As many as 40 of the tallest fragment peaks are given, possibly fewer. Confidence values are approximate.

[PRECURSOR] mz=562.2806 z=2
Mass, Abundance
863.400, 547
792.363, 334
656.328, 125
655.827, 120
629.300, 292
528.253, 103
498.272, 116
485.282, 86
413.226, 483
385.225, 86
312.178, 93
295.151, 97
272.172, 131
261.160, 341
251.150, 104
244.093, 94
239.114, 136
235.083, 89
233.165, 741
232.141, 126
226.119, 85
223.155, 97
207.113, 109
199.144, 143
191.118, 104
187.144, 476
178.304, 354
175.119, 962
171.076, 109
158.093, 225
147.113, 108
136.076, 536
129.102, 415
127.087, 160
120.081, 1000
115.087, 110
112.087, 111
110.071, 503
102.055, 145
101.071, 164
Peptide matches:
- LFAYTDTHR	near certain
Mods: none | Calculated monoisotopic mass: 1122.5458 Da | Intensity explained: 64% | Bond coverage: 7 of 8 | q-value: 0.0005 | Observed mass: 1122.547 Da | Stretches of unproven order: L1-F2
Matched peaks: 110.071 imm H | 112.087 imm R-NH3 | 120.081 imm F | 136.076 imm Y | 158.093 y1-NH3 | 175.119 y1 | 233.165 a2 | 239.114 int TH | 261.160 b2 | 295.151 y2-NH3 | 312.178 y2 | 413.226 y3 | 528.253 y4 | 629.300 y5 | 792.363 y6 | 863.400 y7

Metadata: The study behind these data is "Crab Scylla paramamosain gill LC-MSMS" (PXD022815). The origin of the sample is Scylla paramamosain. Protease used: trypsin. Instrument: Orbitrap Fusion Lumos, HCD.